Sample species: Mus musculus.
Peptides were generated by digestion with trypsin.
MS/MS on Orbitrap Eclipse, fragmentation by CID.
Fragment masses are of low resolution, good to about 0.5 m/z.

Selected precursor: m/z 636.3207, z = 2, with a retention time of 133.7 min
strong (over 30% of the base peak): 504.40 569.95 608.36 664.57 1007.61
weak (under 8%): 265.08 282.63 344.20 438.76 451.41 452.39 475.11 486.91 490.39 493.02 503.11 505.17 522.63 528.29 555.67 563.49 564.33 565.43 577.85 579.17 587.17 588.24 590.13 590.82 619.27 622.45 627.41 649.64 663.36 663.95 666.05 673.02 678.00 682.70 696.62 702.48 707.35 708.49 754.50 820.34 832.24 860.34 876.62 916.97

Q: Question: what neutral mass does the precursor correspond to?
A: (m/z − 1.00728) × 2 = 1270.627 Da.

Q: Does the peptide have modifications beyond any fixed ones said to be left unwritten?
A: Modified: yes (a TMTpro tag on the N-terminus).

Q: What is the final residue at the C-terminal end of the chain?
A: That is aspartate (D).

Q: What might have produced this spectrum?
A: [TMTpro]-FLVPDMMD
Posterior probability: 0.99

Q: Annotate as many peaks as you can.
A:
265.08 → y2
590.13 → y5-H2O
608.36 → y5
627.41 → parent-H2O 2+
664.57 → b3
707.35 → y6
820.34 → y7
876.62 → b5
1007.61 → b6

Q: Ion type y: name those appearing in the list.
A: y2, y5, y6 and y7.

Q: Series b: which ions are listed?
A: b3, b5 and b6.

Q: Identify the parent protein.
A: KH domain-containing, RNA-binding, signal transduction-associated protein 1 (Khdrbs1, Q60749), residues 254 to 261.

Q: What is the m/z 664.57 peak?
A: m/z 664.57 is labelled b3, which refers to the first 3 residues (FLV), charge 1+.